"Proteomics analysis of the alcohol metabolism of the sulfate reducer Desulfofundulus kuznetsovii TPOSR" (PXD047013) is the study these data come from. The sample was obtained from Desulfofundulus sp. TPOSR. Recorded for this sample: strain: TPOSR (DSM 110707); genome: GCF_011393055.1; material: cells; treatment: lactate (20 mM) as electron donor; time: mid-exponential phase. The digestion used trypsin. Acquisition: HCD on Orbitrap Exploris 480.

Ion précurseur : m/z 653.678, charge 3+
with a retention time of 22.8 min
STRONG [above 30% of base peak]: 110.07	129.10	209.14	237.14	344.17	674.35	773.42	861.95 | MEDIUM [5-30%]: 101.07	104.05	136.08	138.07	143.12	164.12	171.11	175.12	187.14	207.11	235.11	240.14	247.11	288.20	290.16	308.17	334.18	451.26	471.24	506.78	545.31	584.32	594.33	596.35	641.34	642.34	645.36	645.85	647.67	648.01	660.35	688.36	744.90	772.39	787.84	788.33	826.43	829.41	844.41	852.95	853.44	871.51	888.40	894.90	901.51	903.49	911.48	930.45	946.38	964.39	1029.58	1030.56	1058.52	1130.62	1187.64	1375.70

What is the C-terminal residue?
R = arginine.

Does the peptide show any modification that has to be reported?
Negative.

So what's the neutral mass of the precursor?
In daltons, 1958.012, from (m/z − 1.00728) × 3.

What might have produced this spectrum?
HVAYLGMGTQKVEQEIR - 0.99

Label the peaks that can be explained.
[(175.12, "y1"), (288.20, "y2"), (545.31, "y4"), (674.35, "y5"), (773.42, "y6"), (901.51, "y7"), (451.26, "y7(2+)"), (1029.58, "y8"), (1130.62, "y9"), (1187.64, "y10"), (594.33, "y10(2+)"), (1375.70, "y12"), (688.36, "y12(2+)"), (744.90, "y13(2+)"), (826.43, "y14(2+)"), (861.95, "y15(2+)"), (911.48, "y16(2+)"), (237.14, "b2"), (308.17, "b3"), (471.24, "b4"), (584.32, "b5"), (641.34, "b6"), (772.39, "b7"), (829.41, "b8"), (930.45, "b9"), (1058.52, "b10"), (506.78, "y8-NH3(2+)"), (852.95, "y15-H2O(2+)"), (853.44, "y15-NH3(2+)"), (290.16, "b3-H2O"), (209.14, "a2"), (647.67, "prec-H2O(3+)"), (648.01, "prec-NH3(3+)"), (143.12, "int VA-CO"), (171.11, "int VA"), (207.11, "int AY-CO"), (235.11, "int AY"), (334.18, "int VAY"), (101.07, "immonium Q"), (104.05, "immonium M"), (110.07, "immonium H"), (136.08, "immonium Y")]

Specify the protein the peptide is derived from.
Replication restart protein PriA (priA, A0A1M6BQB5, Desulfofundulus thermosubterraneus), residues 486 to 502.